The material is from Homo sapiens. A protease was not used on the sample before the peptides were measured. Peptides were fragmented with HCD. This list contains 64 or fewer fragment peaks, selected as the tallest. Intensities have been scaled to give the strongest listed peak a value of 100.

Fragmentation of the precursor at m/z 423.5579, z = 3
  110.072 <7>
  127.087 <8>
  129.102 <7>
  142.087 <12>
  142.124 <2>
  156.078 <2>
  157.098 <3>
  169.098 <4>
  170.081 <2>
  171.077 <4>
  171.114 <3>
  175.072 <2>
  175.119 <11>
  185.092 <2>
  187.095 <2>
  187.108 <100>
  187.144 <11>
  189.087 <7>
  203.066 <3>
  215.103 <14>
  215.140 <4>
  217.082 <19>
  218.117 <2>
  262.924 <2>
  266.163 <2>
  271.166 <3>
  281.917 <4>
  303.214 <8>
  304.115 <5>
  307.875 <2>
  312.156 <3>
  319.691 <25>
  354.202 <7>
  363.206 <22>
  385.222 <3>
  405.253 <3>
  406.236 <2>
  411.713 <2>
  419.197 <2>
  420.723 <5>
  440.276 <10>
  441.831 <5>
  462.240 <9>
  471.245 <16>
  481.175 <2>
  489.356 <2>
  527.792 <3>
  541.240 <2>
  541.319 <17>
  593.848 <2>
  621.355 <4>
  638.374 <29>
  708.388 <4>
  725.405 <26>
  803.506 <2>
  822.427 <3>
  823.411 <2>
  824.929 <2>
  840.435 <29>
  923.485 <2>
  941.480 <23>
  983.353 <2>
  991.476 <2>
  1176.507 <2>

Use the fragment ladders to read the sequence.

Precursor (3+) at m/z 423.5579: neutral mass 1267.652 Da.

y fragments, read from the C-terminus, starting with one water and one proton (19.018):
y1 175.119: +156.101 = R
y2 303.214: +128.095 = K
y3 440.276: +137.062 = H
y4 541.319: +101.043 = T
y5 638.374: +97.055 = P
y6 725.405: +87.031 = S
y7 840.435: +115.030 = D
y8 941.480: +101.045 = T
How far from the last y ion to MH+? 327.18 = a gap that this step does not resolve

That gives {327.18}TDSPTHKR; these steps do not settle the rest.

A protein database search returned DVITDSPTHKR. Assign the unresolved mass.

327.18 = DVI (calculated 327.179)
Its calculated mass is 1267.652 Da, and the precursor gives 1267.652.

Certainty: 0.99
Assigned peaks: imm(H) (110.072) | int. SP-CO (157.098) | int. DS-CO (175.072) | y1 (175.119) | int. SP (185.092) | a2 (187.108) | int. IT-CO (187.144) | int. TD-CO (189.087) | int. DS (203.066) | b2 (215.103) | int. IT (215.140) | int. TD (217.082) | int. HK (266.163) | y4^2 (271.166) | y2 (303.214) | int. TDS (304.115) | y5^2 (319.691) | y6-H2O^2 (354.202) | y6^2 (363.206) | y7-H2O^2 (411.713) | y7^2 (420.723) | y3 (440.276) | y8-H2O^2 (462.240) | y8^2 (471.245) | y9^2 (527.792) | y4 (541.319) | y5-NH3 (621.355) | y5 (638.374) | y6-NH3 (708.388) | y6 (725.405) | y7-H2O (822.427) | y7-NH3 (823.411) | y7 (840.435) | y8 (941.480)